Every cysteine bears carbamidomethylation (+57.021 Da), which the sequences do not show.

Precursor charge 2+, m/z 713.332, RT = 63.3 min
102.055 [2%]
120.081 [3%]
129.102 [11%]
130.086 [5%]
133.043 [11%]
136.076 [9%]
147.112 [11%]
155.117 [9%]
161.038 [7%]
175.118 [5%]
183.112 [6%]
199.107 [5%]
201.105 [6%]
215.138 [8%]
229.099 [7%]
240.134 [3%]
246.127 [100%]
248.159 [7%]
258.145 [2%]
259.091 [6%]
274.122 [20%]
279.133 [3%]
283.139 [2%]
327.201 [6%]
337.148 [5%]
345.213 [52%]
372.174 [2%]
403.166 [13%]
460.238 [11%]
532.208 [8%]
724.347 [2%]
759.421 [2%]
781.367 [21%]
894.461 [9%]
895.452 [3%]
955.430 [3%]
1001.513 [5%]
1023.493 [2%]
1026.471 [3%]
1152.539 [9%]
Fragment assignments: 147.112 (y1), 248.159 (y2), 345.213 (y3), 460.238 (y4), 724.347 (y6), 781.367 (y7), 894.461 (y8), 1023.493 (y9), 1152.539 (y10), 274.122 (b2), 403.166 (b3), 532.208 (b4), 129.102 (y1-H2O), 130.086 (y1-NH3), 327.201 (y3-H2O), 133.043 (a1), 246.127 (a2), 199.107 (internal PT), 259.091 (internal EE), 372.174 (internal IEE), 102.055 (imm E), 136.076 (imm Y)
Assignment: CIEEIGTYDPTK
Conf.: very high
Modified residues: only the fixed ones
Chemical formula: C61H96N14O23S
Intensity explained: 80%
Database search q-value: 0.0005

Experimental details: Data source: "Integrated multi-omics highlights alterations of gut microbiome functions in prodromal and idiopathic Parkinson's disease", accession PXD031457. Proteolysis: trypsin. For these measurements the instrument was Q Exactive HF.